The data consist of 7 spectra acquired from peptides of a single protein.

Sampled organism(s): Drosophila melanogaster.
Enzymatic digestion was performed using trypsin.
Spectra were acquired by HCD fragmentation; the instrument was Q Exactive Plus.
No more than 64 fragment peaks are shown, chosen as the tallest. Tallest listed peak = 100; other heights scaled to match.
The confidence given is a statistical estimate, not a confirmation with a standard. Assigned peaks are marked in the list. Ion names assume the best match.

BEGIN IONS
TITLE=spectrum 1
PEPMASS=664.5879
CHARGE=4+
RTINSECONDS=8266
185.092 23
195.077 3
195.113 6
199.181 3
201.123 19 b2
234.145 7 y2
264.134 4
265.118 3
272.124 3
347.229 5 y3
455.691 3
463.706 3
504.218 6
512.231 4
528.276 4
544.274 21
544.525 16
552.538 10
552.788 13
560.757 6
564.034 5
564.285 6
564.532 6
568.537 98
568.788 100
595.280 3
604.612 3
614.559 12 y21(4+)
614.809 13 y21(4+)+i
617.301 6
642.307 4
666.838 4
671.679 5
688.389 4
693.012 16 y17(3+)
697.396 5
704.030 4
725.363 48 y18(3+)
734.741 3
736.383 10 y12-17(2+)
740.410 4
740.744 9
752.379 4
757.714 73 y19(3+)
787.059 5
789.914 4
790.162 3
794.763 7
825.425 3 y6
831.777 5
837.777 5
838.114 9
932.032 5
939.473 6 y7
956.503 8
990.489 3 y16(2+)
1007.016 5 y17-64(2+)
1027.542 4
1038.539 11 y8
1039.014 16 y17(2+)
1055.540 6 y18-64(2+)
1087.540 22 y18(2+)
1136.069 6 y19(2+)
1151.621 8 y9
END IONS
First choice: TVPSPPPSEM[Oxidation]QSHLIVNC[Nethylmaleimide]HLISK [confident]

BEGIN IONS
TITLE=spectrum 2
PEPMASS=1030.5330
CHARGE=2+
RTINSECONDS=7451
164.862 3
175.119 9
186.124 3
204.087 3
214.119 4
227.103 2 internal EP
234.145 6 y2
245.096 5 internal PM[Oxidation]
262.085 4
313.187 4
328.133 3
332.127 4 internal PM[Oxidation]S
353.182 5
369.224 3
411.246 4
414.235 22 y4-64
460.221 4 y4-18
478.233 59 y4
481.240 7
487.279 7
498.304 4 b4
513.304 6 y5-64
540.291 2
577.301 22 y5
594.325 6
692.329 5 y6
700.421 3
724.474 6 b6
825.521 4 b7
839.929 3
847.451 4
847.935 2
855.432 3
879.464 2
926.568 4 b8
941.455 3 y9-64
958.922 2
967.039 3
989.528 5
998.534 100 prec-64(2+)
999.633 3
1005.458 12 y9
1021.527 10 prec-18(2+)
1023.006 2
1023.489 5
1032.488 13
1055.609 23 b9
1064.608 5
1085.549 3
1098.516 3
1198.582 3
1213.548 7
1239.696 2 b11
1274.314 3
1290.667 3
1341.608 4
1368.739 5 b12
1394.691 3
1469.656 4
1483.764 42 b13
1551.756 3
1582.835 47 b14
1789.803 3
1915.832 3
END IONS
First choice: RLVELITTEPSEDVPM[Oxidation]SK [confident]

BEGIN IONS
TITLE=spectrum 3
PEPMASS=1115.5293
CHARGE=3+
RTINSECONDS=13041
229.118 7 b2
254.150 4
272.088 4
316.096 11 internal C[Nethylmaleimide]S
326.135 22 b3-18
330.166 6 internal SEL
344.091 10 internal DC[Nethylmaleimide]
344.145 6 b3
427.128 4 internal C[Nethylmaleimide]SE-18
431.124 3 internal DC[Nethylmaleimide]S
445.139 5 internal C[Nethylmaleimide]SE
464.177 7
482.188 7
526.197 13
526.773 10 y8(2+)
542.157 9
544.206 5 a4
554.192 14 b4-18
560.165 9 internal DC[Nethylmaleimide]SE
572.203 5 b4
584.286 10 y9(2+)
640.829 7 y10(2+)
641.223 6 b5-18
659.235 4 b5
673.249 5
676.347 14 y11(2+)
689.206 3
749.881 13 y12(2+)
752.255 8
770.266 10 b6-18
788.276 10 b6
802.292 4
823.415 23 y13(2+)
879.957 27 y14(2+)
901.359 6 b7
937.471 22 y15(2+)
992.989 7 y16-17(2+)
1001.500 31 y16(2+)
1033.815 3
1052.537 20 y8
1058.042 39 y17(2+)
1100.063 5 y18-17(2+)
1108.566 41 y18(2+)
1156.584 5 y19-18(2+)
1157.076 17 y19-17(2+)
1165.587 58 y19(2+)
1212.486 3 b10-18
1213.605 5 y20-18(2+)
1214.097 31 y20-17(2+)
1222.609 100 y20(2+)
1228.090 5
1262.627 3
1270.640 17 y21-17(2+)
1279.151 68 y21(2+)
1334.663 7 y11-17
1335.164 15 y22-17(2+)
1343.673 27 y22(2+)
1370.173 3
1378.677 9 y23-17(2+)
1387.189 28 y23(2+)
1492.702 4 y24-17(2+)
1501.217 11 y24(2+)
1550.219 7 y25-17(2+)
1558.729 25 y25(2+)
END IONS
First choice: EVDC[Nethylmaleimide]SELNNTLQDIFFAIDQNRFQFGR [confident]

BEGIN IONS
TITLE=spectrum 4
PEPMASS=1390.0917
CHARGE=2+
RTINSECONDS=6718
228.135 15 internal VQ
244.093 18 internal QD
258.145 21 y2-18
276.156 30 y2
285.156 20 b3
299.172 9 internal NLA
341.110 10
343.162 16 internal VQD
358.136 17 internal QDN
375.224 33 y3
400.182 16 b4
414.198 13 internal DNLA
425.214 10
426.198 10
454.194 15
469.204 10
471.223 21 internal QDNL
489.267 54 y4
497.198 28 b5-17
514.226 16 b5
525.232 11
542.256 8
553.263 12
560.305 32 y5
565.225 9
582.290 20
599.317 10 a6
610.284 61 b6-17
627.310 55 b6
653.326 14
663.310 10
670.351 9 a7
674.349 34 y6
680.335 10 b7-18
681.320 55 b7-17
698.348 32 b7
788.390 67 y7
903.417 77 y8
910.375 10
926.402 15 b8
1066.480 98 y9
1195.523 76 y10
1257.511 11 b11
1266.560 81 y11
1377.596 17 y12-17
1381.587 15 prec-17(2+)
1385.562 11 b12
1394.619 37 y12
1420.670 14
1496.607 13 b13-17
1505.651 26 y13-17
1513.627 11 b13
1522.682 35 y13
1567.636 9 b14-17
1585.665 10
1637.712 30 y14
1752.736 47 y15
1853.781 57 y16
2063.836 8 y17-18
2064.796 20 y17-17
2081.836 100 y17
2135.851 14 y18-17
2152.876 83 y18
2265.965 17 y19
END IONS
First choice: GVQDNLAC[Nethylmaleimide]TDDQQAEYDNNANVEK [confident]

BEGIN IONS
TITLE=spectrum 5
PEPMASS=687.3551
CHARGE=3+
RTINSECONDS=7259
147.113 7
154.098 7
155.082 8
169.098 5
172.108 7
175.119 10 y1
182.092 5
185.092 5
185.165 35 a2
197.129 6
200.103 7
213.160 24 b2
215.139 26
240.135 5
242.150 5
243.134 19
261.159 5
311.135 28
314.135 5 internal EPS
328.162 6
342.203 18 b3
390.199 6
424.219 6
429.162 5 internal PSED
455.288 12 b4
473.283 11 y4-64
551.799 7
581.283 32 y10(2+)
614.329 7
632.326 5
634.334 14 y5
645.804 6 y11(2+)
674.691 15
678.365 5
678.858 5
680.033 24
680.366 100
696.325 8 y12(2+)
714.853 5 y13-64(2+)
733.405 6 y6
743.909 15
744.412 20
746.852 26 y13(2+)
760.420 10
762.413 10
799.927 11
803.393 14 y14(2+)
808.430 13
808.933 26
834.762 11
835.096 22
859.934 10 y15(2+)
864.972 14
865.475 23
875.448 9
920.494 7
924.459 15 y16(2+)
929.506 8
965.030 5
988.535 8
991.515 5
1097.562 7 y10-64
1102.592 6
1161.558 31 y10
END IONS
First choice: LVELITTEPSEDVPM[Oxidation]SKR [confident]
Probable second peptide in the scan: QAQLELQEKIDKLENEK [z=3] - y1 147.113, b2 200.103, b3 328.162, y3 390.199, y5 632.326, y6 760.420, y7 875.448, y8 988.535

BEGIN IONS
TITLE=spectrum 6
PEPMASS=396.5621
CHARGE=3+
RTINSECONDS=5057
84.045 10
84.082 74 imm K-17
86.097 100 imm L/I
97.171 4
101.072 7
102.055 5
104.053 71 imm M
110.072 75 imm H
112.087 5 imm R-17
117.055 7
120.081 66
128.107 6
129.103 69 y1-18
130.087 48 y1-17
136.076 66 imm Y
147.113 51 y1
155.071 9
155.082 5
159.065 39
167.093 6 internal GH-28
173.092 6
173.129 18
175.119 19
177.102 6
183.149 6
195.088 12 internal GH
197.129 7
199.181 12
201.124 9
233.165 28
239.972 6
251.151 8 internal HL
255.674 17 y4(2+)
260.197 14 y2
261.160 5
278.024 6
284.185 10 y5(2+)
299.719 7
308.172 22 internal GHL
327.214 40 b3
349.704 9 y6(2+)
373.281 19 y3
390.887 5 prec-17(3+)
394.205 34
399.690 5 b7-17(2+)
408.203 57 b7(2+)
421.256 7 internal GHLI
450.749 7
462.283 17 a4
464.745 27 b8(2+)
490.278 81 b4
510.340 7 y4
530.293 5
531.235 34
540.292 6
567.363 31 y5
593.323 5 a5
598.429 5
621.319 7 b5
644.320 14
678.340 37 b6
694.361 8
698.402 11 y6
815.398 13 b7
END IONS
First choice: RLGYMGHLIK [confident]

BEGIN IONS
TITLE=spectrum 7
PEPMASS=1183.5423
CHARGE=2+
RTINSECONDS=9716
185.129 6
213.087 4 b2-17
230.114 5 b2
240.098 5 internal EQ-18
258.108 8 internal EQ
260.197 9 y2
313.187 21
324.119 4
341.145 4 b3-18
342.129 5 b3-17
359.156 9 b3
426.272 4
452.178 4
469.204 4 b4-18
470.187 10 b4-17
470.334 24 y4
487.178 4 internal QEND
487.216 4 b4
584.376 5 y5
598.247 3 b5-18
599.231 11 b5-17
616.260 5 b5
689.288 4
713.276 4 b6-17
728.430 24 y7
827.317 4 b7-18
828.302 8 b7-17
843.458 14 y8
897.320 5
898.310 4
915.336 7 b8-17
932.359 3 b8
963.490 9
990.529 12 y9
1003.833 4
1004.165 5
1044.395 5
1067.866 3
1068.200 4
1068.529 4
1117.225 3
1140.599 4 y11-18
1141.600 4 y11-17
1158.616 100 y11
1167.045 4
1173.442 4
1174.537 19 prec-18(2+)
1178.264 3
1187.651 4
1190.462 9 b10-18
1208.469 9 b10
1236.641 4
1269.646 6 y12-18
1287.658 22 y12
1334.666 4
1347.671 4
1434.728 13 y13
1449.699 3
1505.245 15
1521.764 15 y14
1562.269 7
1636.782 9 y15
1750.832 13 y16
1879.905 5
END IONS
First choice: QTEQENDSFEPAFDGSNPILK [confident]

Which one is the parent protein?
Fiery mountain, isoform D (fmt, M9PEH8).

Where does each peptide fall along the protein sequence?
RLVELITTEPSEDVPMSK (56-73), LVELITTEPSEDVPMSKR (57-74), QTEQENDSFEPAFDGSNPILK (238-258), TVPSPPPSEMQSHLIVNCHLISK (565-587), RLGYMGHLIK (606-615), EVDCSELNNTLQDIFFAIDQNRFQFGR (703-729), GVQDNLACTDDQQAEYDNNANVEK (859-882).

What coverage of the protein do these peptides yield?
124/996 residues (12%).